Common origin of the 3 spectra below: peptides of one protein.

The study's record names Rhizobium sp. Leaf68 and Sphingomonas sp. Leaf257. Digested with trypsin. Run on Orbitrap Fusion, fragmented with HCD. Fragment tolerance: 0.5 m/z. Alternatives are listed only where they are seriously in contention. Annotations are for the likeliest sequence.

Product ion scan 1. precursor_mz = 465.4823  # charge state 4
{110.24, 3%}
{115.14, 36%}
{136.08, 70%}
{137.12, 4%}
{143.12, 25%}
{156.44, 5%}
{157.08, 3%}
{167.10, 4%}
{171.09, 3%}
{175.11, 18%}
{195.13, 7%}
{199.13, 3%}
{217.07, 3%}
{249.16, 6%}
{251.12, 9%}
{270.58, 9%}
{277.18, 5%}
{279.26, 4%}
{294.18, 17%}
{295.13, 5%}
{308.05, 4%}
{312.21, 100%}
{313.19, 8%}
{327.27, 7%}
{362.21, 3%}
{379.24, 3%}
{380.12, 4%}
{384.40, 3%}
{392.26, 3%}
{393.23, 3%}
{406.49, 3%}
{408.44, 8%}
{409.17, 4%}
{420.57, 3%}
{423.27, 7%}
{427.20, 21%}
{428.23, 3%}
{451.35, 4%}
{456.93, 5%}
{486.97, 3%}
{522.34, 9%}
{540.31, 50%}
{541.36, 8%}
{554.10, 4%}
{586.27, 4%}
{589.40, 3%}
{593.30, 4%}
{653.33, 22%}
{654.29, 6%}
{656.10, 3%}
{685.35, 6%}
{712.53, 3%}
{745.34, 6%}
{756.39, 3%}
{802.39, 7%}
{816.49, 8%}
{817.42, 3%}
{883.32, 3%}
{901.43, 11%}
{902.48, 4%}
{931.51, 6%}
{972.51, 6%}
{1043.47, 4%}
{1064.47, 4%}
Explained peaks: 175.11 y1, 312.21 y2, 427.20 y3, 540.31 y4, 270.58 y4 2+, 653.33 y5, 816.49 y6, 931.51 y7, 712.53 y11 2+, 143.12 b2, 1043.47 b10, 294.18 y2-H2O, 409.17 y3-H2O, 115.14 a2, 522.34 b10 2+ or y4-H2O, 110.24 imm. H, 136.08 imm. Y, 428.23 y3 isotope, 541.36 y4 isotope, 654.29 y5 isotope, 817.42 y6 isotope
Possible peptides:
1. AAVGHLDYTDYLLDHR - 99%

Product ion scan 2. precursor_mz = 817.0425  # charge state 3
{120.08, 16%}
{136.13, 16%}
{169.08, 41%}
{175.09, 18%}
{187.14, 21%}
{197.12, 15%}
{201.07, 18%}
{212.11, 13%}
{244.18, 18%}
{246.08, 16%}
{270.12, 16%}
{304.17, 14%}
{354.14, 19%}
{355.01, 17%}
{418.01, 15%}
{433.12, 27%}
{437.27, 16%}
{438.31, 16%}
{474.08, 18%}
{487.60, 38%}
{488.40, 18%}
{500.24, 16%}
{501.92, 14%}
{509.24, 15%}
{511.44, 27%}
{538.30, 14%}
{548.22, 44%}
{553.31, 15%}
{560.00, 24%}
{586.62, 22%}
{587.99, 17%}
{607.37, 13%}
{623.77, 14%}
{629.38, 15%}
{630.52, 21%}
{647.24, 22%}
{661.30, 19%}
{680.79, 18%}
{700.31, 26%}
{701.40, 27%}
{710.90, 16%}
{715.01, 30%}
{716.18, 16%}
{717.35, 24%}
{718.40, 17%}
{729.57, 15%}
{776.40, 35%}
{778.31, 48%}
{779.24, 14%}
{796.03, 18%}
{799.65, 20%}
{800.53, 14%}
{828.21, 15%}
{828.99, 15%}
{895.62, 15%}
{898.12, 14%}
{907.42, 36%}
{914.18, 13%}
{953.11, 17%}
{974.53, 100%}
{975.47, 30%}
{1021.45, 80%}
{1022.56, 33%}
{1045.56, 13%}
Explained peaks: 175.09 y1, 304.17 y2, 433.12 y3, 647.24 y5, 778.31 y6, 974.53 y8, 487.60 y8 2+, 538.30 y9 2+, 715.01 y13 2+, 201.07 b3 2+, 661.30 b5, 776.40 b6, 907.42 b7, 1021.45 b8, 511.44 b8 2+, 560.00 b9 2+, 623.77 b11 2+, 244.18 a2, 548.22 y4 or b4, 120.08 imm. F, 779.24 y6 isotope, 975.47 y8 isotope, 1022.56 b8 isotope
Possible peptides:
1. RDEFLDMNPAGQTPVMVDEER - 99%

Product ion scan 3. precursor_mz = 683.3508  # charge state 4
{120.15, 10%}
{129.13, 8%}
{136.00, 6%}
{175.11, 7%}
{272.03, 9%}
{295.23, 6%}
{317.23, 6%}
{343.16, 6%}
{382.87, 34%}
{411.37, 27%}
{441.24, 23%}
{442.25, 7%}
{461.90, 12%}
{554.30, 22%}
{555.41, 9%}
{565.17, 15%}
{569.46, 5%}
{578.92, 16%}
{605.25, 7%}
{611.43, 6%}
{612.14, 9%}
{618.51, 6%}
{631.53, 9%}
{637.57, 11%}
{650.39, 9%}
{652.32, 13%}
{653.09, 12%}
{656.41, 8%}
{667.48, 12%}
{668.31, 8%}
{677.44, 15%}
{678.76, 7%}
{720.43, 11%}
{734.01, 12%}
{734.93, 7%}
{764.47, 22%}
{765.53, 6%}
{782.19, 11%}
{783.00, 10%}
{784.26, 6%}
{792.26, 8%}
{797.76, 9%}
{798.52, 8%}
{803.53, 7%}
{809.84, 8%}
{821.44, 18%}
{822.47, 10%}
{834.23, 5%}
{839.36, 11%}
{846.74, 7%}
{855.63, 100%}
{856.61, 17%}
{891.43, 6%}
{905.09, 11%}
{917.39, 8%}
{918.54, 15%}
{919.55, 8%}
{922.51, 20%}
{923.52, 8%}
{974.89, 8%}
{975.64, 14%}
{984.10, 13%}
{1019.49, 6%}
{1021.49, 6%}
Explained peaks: 175.11 y1, 441.24 y3, 554.30 y4, 667.48 y5, 764.47 y6, 382.87 y6 2+, 821.44 y7, 411.37 y7 2+, 922.51 y8, 461.90 y8 2+, 1021.49 y9, 656.41 b5, 918.54 b7, 1019.49 b8, 578.92 b9 2+, 652.32 b10 2+, 734.01 b11 2+, 855.63 b13 2+, 905.09 b14 2+, 984.10 b16 2+, 650.39 y5-NH3, 129.13 a1, 120.15 imm. F, 136.00 imm. Y, 442.25 y3 isotope, 555.41 y4 isotope, 765.53 y6 isotope, 822.47 y7 isotope, 919.55 b7 isotope, 923.52 y8 isotope
Possible peptides:
1. RLVTWFDTHFYQDVTGPLLHER - 99%

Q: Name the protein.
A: Glutathione S-transferase (HKX05_18940, A0A147JC69, Sphingomonas sanguinis).

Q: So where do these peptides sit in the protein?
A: RDEFLDMNPAGQTPVMVDEER (38-58), RLVTWFDTHFYQDVTGPLLHER (94-115), AAVGHLDYTDYLLDHR (137-152).

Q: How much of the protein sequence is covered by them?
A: Of the 223 residues in the protein, the peptides cover 59, or 26%.